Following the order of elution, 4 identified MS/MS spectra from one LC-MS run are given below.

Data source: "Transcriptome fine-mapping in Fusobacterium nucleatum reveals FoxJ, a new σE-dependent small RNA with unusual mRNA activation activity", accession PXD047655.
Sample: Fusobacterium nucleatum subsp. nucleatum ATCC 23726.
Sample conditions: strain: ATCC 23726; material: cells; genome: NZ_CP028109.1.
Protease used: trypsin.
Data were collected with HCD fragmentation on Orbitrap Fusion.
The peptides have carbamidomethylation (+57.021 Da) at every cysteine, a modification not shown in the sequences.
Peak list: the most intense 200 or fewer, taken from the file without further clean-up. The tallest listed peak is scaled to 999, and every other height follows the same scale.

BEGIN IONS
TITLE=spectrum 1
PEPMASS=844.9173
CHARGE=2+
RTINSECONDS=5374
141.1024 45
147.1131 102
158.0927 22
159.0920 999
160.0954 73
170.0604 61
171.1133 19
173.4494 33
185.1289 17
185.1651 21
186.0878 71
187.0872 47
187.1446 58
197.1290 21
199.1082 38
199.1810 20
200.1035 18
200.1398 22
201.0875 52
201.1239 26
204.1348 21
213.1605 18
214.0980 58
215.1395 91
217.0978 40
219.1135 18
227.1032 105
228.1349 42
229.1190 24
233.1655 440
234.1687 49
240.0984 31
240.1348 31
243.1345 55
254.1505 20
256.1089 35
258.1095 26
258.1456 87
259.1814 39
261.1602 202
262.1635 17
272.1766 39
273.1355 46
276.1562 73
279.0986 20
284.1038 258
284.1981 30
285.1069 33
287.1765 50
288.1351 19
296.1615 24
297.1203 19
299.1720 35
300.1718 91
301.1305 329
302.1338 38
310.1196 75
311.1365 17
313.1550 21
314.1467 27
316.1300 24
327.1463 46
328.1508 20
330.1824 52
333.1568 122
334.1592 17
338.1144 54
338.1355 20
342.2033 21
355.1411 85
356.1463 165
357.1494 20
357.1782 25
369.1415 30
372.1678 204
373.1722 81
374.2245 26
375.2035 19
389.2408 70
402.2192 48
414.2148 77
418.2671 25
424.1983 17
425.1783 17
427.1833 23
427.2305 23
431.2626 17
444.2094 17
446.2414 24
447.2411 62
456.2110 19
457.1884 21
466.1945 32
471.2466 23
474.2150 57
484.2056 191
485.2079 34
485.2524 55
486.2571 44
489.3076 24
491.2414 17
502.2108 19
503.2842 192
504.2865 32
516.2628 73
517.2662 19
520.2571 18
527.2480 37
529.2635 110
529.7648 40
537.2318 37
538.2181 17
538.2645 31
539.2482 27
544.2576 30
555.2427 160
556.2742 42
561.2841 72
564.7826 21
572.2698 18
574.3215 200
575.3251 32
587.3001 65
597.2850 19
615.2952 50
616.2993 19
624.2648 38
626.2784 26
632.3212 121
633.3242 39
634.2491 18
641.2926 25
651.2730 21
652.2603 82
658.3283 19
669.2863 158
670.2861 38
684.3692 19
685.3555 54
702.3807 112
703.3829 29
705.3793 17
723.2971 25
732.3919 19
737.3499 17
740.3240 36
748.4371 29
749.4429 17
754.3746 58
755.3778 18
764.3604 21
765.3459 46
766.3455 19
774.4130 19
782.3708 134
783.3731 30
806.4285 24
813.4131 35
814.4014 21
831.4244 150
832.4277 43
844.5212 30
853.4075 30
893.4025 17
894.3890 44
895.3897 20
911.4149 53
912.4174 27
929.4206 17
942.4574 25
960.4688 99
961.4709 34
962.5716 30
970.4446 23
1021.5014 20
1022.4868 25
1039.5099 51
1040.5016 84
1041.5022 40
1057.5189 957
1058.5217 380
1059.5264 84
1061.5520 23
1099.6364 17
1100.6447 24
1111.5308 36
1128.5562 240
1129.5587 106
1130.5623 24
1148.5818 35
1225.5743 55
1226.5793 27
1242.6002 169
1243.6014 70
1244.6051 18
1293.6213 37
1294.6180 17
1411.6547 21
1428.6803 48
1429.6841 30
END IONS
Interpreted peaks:
147.11  y1+
158.09  int(NA-CO)
159.09  imm W
160.10  imm W M+1
186.09  int(NA)
199.11  int(PE-CO)
200.10  int(QA)
200.14  int(NL-CO)
215.14  int(LE-CO)
227.10  int(PE)
228.13  int(NL)
233.17  a2+
234.17  a2+ M+1
240.10  int(EQ-H2O)
243.13  int(LE)
258.11  int(EQ)
258.15  y2-H2O+
261.16  b2+
262.16  b2+ M+1
272.18  int(LW-CO)
273.14  int(WN-CO)
276.16  y2+
299.17  int(ANL)
300.17  int(LW)
301.13  int(WN)
302.13  int(WN) M+1
314.15  int(QAN)
338.14  int(PEE-H2O)
356.15  int(PEE)
357.15  int(PEE) M+1
357.18  int(NLE)
372.17  int(WNA)
373.17  int(WNA) M+1
389.24  y3+
414.21  int(LWN)
427.18  int(APEE)
427.23  int(QANL)
447.24  b3+
484.21  int(PEEQ)
485.21  int(PEEQ) M+1
485.25  int(LWNA)
503.28  y4+
504.29  y4+ M+1
520.26  y9-H2O++
529.26  y9++
529.76  y9++ M+1
544.26  b4-NH3+
555.24  int(PEEQA)
556.27  y10-NH3++
561.28  b4+
564.78  y10++
574.32  y5+
575.33  y5+ M+1
615.30  b5-NH3+
616.30  b5-NH3+ M+1
632.32  b5+
633.32  b5+ M+1
669.29  int(PEEQAN)
670.29  int(PEEQAN) M+1
684.37  y6-H2O+
685.36  y6-NH3+
702.38  y6+
703.38  y6+ M+1
813.41  y7-H2O+
814.40  y7-NH3+
831.42  y7+
832.43  y7+ M+1
942.46  y8-H2O+
960.47  y8+
961.47  y8+ M+1
1039.51  y9-H2O+
1040.50  y9-NH3+
1041.50  y9-NH3+ M+1
1057.52  y9+
1058.52  y9+ M+1
1059.53  y9+ M+2
1111.53  y10-NH3+
1128.56  y10+
1129.56  y10+ M+1
1130.56  y10+ M+2
1225.57  y11-NH3+
1226.58  y11-NH3+ M+1
1242.60  y11+
1243.60  y11+ M+1
1244.61  y11+ M+2
1411.65  y12-NH3+
1428.68  y12+
1429.68  y12+ M+1
Assignment: FLWNAPEEQANLEK
ID confidence: 0.99
Calculated monoisotopic mass: 1687.8206 Da | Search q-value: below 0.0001

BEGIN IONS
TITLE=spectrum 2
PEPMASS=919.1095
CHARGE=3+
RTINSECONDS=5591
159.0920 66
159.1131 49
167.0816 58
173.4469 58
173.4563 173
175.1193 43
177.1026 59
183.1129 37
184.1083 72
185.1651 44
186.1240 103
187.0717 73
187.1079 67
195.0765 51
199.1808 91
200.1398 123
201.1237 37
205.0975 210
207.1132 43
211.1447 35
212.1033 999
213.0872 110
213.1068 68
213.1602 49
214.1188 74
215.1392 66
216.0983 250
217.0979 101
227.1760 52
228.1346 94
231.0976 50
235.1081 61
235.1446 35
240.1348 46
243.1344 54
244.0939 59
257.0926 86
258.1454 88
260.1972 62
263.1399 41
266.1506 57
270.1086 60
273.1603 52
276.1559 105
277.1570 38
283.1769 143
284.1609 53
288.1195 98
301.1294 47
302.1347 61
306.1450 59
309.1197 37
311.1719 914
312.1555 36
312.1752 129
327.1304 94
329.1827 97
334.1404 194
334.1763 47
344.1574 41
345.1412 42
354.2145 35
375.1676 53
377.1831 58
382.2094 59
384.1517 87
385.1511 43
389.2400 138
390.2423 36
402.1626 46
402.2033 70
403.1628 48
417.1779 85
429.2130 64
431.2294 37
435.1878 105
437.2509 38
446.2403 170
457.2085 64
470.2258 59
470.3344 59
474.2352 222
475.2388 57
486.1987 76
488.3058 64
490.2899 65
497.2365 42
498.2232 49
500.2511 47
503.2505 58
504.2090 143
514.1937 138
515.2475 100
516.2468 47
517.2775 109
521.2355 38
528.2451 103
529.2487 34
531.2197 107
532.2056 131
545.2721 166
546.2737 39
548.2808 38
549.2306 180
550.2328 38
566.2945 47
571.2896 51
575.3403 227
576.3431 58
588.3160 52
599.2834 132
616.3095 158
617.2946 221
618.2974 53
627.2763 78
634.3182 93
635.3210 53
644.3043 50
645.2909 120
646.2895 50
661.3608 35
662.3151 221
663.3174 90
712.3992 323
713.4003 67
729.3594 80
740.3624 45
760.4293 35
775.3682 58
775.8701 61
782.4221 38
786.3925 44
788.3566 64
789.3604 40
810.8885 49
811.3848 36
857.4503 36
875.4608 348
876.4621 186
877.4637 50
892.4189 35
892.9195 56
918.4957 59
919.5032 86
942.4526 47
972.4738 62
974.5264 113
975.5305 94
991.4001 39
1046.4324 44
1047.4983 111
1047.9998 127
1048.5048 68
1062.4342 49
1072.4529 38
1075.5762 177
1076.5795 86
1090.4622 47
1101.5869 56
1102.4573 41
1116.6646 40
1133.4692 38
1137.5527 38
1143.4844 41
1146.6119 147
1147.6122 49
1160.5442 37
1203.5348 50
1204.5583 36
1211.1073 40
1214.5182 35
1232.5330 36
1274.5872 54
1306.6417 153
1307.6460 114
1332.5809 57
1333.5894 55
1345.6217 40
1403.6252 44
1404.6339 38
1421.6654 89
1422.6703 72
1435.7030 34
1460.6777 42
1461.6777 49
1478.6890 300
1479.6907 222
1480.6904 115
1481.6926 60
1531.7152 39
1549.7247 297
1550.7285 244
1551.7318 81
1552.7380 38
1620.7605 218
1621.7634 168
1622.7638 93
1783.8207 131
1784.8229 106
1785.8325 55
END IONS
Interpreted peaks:
177.10  a2+
205.10  b2+
244.09  int(AGD)
258.15  y2-H2O+
270.11  int(GET-H2O)
276.16  y2+
277.16  y2+ M+1
288.12  int(GET)
306.15  a3+
311.17  int(PNV)
312.18  int(PNV) M+1
327.13  int(ETN-H2O)
329.18  int(TNI)
334.14  b3+
334.18  int(VYA)
345.14  int(ETN)
377.18  int(NVY)
389.24  y3+
390.24  y3+ M+1
402.16  int(GETN)
417.18  b4-H2O+
435.19  b4+
437.25  int(HSVL)
474.24  int(PNVY)
475.24  int(PNVY) M+1
488.31  y4+
521.24  a5+
531.22  b5-H2O+
532.21  b5-NH3+
545.27  int(PNVYA)
546.27  int(PNVYA) M+1
549.23  b5+
550.23  b5+ M+1
575.34  y5+
576.34  y5+ M+1
616.31  int(PNVYAA)
634.32  a6+
635.32  a6+ M+1
644.30  b6-H2O+
645.29  b6-NH3+
646.29  b6-NH3+ M+1
662.32  b6+
663.32  b6+ M+1
712.40  y6+
713.40  y6+ M+1
775.37  y14++
775.87  y14++ M+1
810.89  y15++
811.38  y15++ M+1
857.45  y7-H2O+
875.46  y7+
876.46  y7+ M+1
877.46  y7+ M+2
892.42  y16++
892.92  y16++ M+1
972.47  b9+
974.53  y8+
975.53  y8+ M+1
1047.50  y19++
1048.00  y19++ M+1
1048.50  y19++ M+2
1075.58  y9+
1076.58  y9+ M+1
1146.61  y10+
1147.61  y10+ M+1
1306.64  y11+
1307.65  y11+ M+1
1421.67  y12+
1422.67  y12+ M+1
1460.68  y13-H2O+
1461.68  y13-NH3+
1478.69  y13+
1479.69  y13+ M+1
1480.69  y13+ M+2
1481.69  y13+ M+3
1531.72  y14-H2O+
1549.72  y14+
1550.73  y14+ M+1
1551.73  y14+ M+2
1552.74  y14+ M+3
1620.76  y15+
1621.76  y15+ M+1
1622.76  y15+ M+2
1783.82  y16+
1784.82  y16+ M+1
1785.83  y16+ M+2
Assignment: FGETNIPNVYAAGDCATVYHSVLEK
ID confidence: 0.99
Calculated monoisotopic mass: 2754.2959 Da | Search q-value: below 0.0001

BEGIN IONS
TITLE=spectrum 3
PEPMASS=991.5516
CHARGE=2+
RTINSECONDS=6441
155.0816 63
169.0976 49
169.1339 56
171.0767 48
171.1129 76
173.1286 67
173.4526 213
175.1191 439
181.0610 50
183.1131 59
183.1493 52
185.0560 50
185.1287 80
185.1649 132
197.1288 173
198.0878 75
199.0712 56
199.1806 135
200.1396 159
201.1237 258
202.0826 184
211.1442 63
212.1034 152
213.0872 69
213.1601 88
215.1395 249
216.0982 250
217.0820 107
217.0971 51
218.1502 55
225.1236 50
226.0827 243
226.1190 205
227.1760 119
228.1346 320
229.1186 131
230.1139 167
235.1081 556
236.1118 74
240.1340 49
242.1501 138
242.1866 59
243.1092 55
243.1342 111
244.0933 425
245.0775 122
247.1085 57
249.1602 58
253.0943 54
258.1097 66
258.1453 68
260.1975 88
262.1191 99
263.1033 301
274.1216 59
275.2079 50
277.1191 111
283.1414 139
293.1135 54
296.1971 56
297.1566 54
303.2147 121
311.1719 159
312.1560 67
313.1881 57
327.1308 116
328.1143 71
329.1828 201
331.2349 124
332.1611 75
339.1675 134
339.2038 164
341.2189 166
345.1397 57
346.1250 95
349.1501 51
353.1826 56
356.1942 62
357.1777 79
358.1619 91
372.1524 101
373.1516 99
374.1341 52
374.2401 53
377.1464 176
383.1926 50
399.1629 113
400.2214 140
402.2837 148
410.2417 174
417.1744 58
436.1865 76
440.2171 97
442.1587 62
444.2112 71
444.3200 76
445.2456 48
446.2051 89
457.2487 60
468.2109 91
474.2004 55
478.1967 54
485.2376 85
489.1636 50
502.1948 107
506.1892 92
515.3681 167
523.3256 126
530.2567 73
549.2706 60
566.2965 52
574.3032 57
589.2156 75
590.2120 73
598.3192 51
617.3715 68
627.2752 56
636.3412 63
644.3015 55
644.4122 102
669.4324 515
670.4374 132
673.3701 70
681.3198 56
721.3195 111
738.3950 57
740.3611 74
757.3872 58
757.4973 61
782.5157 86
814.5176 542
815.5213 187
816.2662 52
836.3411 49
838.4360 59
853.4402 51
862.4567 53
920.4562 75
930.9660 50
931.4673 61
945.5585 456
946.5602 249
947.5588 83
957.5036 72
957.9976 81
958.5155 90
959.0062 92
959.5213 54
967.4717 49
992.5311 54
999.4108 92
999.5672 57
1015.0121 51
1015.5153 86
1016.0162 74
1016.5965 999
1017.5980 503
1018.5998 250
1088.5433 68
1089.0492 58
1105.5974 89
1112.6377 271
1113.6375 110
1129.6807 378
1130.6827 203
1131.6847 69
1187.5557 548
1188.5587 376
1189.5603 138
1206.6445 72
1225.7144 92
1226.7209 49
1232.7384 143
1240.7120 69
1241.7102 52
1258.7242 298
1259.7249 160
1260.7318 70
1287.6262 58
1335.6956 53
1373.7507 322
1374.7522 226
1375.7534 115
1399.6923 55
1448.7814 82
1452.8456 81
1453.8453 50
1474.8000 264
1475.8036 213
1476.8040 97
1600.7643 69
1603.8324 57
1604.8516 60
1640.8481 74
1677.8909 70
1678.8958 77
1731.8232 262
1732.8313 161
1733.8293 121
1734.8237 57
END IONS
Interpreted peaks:
185.06  b2-NH3+
202.08  b2+
242.19  y2-H2O+
260.20  y2+
331.23  y3+
399.16  b4-H2O+
417.17  b4+
444.32  y4+
530.26  b5+
627.28  b6-NH3+
644.30  b6+
669.43  y6+
670.44  y6+ M+1
740.36  b7-NH3+
757.39  b7+
782.52  y7+
853.44  b8-NH3+
957.50  b9+
1112.64  y10+
1113.64  y10+ M+1
1225.71  y11+
1226.72  y11+ M+1
1452.85  y13+
1453.85  y13+ M+1
Assignment: NSSQINLISNELPQIAIK
ID confidence: 0.90
Calculated monoisotopic mass: 1981.0844 Da | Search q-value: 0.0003

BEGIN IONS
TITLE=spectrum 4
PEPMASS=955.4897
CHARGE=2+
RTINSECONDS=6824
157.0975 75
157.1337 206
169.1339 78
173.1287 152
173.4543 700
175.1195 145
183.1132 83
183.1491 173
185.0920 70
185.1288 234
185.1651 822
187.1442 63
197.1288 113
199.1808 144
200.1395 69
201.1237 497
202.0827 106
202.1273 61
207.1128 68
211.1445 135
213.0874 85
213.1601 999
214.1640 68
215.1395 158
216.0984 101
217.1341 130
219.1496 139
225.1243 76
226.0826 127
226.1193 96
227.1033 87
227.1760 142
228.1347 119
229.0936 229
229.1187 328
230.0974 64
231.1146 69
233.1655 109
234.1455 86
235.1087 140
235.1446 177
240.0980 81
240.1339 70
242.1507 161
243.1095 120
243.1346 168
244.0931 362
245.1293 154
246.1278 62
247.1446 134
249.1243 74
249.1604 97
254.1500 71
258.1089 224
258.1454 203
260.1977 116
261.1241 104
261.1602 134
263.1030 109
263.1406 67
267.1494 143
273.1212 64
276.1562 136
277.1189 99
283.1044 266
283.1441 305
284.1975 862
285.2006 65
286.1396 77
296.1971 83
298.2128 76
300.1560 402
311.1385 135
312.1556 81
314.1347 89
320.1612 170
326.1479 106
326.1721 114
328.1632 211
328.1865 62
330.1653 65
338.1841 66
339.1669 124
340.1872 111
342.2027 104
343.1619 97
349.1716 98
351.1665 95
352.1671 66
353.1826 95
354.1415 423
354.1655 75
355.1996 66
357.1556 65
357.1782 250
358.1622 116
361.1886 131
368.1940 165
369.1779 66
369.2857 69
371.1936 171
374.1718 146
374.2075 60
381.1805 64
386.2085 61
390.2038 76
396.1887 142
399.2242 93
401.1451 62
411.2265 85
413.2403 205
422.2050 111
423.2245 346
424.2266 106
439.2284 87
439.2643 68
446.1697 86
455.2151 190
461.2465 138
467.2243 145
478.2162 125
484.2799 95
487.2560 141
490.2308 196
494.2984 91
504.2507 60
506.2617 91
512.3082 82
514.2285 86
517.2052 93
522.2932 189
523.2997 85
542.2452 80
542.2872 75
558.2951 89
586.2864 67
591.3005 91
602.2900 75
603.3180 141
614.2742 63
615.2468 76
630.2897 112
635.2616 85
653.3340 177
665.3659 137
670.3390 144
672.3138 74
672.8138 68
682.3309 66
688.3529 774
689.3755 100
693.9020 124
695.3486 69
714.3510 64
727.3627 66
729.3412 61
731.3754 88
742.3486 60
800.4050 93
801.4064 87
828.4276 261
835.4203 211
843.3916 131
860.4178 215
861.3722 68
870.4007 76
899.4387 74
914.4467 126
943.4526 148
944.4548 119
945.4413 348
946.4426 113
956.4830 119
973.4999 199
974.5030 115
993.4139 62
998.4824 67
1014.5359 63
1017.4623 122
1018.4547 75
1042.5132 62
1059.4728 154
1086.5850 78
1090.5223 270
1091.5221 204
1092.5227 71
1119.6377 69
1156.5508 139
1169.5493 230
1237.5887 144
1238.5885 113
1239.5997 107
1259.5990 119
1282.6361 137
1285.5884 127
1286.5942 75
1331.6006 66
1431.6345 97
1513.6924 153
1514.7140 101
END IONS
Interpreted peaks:
185.17  a2+
213.16  b2+
214.16  b2+ M+1
258.15  y2-H2O+
276.16  y2+
284.20  b3+
285.20  b3+ M+1
298.21  int(IAI)
300.16  int(AID)
339.17  int(IEN-H2O)
342.20  int(IDI)
357.18  int(IEN)
358.16  int(DIE)
413.24  int(IAID)
423.22  y3+
424.23  y3+ M+1
494.30  b5-H2O+
512.31  b5+
522.29  y4+
523.30  y4+ M+1
653.33  y5+
800.41  y6+
801.41  y6+ M+1
914.45  y7+
1042.51  y8+
1156.55  y9+
1285.59  y10+
1286.59  y10+ M+1
1513.69  y12+
Assignment: VIAIDIENQNFMVFEK
ID confidence: 0.99
Calculated monoisotopic mass: 1908.9655 Da | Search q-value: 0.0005